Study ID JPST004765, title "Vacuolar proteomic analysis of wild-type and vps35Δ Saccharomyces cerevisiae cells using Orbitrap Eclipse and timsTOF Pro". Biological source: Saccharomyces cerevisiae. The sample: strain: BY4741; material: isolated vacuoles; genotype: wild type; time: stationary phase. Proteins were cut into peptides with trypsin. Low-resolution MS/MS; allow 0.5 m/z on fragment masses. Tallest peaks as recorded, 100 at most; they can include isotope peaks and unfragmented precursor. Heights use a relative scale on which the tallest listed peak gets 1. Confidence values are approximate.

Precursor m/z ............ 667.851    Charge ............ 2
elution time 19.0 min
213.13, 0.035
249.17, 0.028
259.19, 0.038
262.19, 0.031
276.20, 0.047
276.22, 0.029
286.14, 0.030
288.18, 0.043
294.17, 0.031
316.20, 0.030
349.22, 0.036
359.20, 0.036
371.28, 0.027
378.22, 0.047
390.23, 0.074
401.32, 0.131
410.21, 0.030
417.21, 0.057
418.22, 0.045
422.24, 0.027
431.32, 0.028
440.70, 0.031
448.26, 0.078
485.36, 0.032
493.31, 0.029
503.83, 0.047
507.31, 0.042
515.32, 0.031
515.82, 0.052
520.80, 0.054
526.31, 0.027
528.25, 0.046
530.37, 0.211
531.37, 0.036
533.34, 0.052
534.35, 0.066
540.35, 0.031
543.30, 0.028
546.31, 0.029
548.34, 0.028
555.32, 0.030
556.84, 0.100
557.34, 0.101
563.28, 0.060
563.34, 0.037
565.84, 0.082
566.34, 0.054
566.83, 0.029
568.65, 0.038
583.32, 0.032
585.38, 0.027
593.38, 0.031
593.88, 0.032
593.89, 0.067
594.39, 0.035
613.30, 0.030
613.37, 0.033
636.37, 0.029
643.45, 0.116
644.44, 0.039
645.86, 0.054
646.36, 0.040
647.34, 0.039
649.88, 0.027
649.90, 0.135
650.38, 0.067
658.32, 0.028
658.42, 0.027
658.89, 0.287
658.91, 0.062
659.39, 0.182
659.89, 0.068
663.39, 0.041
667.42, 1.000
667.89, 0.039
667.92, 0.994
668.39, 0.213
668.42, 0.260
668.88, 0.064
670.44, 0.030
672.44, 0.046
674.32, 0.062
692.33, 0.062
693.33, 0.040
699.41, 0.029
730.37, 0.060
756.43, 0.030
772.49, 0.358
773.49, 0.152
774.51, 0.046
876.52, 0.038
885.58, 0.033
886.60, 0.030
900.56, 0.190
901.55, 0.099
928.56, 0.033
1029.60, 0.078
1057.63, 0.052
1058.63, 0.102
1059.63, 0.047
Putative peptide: GFTEQEIELLR
Est. probability: 99%
Modified residues: none | Monoisotopic mass: 1333.6878 Da | Bonds covered: 7 of 10 | From protein: DSC E3 ubiquitin ligase complex subunit 3 (DSC3, Q12015) | Location: 162-172 | Species: Saccharomyces cerevisiae | Observed mass: 1333.687 Da
Ion assignments: 401.32 y3, 417.21 b4-H2O, 515.32 y8^2, 530.37 y4, 531.37 y4+i, 546.31 b5-NH3, 563.28 b5, 565.84 y9^2, 643.45 y5, 644.44 y5+i, 658.89 p-H2O^2, 674.32 b6-H2O, 692.33 b6, 772.49 y6, 773.49 y6+i, 900.56 y7, 901.55 y7+i, 1029.60 y8